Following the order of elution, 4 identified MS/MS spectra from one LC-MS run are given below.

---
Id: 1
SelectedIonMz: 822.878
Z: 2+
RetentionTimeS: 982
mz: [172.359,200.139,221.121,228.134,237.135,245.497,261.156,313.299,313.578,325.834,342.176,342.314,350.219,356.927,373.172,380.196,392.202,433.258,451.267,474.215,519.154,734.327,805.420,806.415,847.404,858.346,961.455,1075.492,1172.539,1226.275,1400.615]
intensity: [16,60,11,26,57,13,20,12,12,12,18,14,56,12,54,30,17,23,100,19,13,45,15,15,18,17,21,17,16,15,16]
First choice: NLNNNNNINNNMNK (99%)
Molecular formula: C63H105N25O25S; Calculated mass: 1643.7434 Da; Observed mass: 1643.741 Da; Residues the ladder does not order: N1-L2, N13-K14
Identified fragments:
m/z 261.156: y2
m/z 392.202: y3
m/z 734.327: y6
m/z 847.404: y7
m/z 961.455: y8
m/z 1075.492: y9
m/z 228.134: b2
m/z 342.176: b3
m/z 1400.615: y12-NH3
m/z 200.139: a2

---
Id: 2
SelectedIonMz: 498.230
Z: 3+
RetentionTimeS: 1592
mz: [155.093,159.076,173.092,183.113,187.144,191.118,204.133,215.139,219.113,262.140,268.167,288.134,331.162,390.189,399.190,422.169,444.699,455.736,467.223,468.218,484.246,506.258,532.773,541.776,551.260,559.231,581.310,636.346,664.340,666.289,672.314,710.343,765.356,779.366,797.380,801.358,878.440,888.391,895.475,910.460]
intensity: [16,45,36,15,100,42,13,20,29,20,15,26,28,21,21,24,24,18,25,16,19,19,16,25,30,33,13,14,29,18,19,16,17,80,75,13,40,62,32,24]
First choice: GTFADLSELHC[Carbamidomethyl]DK (99%)
Molecular formula: C63H97N17O23S; Calculated mass: 1491.6664 Da; Observed mass: 1491.668 Da; Residues the ladder does not order: G1-T2, F3-L6, D12-K13
Identified fragments:
m/z 262.140: y2
m/z 422.169: y3
m/z 559.231: y4
m/z 672.314: y5
m/z 801.358: y6
m/z 888.391: y7
m/z 444.699: y7 2+
m/z 159.076: b2
m/z 288.134: b3-H2O
m/z 467.223: internal-SELH

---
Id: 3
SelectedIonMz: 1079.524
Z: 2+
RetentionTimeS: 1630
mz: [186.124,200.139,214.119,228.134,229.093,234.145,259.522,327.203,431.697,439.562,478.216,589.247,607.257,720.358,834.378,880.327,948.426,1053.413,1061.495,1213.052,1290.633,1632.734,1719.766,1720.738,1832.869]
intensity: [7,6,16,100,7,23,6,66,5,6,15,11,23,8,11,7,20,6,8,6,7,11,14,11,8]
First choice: INVISNNNNNINNIEEDSK (90%)
Molecular formula: C87H144N28O36; Calculated mass: 2157.0298 Da; Observed mass: 2157.033 Da; Residues the ladder does not order: I1-N2, I4-I11, N13-I14, E16-D17, S18-K19
Identified fragments:
m/z 234.145: y2
m/z 478.216: y4
m/z 607.257: y5
m/z 834.378: y7
m/z 948.426: y8
m/z 228.134: b2
m/z 327.203: b3
m/z 589.247: y5-H2O
m/z 200.139: a2
m/z 186.124: internal-NV-CO
m/z 214.119: internal-NV
m/z 229.093: internal-NN

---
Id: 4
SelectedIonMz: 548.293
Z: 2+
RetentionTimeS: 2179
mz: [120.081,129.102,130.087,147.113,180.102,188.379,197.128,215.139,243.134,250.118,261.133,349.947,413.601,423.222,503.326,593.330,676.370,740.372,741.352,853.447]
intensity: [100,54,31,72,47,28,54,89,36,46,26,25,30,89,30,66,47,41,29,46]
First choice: ELLM[Oxidation]GIFEK (90%)
Molecular formula: C50H82N10O15S; Calculated mass: 1094.5682 Da; Observed mass: 1094.571 Da; Residues the ladder does not order: E1-L2, G5-I6, F7-E8
Identified fragments:
m/z 147.113: y1
m/z 423.222: y3
m/z 593.330: y5
m/z 740.372: y6
m/z 853.447: y7
m/z 243.134: b2
m/z 129.102: y1-H2O
m/z 130.087: y1-NH3
m/z 676.370: y6-CH4SO
m/z 215.139: a2
m/z 120.081: immonium F

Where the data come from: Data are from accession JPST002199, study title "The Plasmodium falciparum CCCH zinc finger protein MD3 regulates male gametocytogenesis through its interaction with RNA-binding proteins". Conditions of this sample: organism: Plasmodium falciparum. The protease used was trypsin. Fragmented by HCD.